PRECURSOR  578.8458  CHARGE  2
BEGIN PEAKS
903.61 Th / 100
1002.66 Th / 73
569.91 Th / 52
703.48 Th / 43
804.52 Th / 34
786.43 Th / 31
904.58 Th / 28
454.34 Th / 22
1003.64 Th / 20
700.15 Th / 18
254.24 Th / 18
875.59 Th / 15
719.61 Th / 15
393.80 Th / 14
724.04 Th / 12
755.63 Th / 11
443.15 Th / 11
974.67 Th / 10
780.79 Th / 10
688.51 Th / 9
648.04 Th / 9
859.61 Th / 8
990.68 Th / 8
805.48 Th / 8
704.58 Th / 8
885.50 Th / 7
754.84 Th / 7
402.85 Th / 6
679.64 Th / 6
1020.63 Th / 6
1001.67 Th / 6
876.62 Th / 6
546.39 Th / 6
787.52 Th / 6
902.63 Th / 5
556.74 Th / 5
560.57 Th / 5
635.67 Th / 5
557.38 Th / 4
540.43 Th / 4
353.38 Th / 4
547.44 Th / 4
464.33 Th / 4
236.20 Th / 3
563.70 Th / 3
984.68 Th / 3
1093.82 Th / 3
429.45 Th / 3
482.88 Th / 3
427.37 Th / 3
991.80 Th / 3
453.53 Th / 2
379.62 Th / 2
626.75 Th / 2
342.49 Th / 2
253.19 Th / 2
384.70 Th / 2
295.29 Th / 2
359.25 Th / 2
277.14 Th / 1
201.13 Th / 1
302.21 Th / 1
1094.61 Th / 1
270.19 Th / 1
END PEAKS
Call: R(+10)FLFETVVK(+8)
Confidence in the match: near certain, 99%
Molecular formula: C43[13C]12H87N7[15N]6O13 | Precursor error: -0.0 ppm | Bonds covered: 6 of 8 | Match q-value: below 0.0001 | Protein: Glucose-6-phosphate isomerase (pgi, A6QFH3) | Protein's organism: Staphylococcus aureus | Order taken from the database: F2-L3, F4-E5
Fragment ions: 903.61 b7, 1002.66 b8, 569.91 precursor-H2O^2+, 703.48 b5, 804.52 b6, 786.43 b6-H2O, 904.58 b7 isotope, 454.34 y4, 1003.64 b8 isotope, 254.24 y2, 875.59 a7, 974.67 a8, 990.68 y8, 805.48 b6 isotope, 704.58 b5 isotope, 885.50 b7-H2O, 546.39 a4, 557.38 b4-NH3, 353.38 y3, 236.20 y2-H2O, 984.68 b8-H2O, 427.37 b3, 991.80 y8 isotope

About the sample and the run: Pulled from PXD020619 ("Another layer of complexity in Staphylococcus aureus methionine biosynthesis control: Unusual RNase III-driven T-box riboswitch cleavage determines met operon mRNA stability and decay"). The sample is from Staphylococcus aureus subsp. aureus str. Newman. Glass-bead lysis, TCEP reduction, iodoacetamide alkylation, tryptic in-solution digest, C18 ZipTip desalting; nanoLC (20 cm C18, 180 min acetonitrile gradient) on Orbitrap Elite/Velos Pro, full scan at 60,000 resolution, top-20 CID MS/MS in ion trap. The sample: strain: Newman; material: cells; medium: chemically defined medium without methionine; treatment: methionine addition after methionine deprivation; dose: 10 mM methionine. Digestion: trypsin. Fragments were measured at unit resolution, so match them within 0.5 m/z.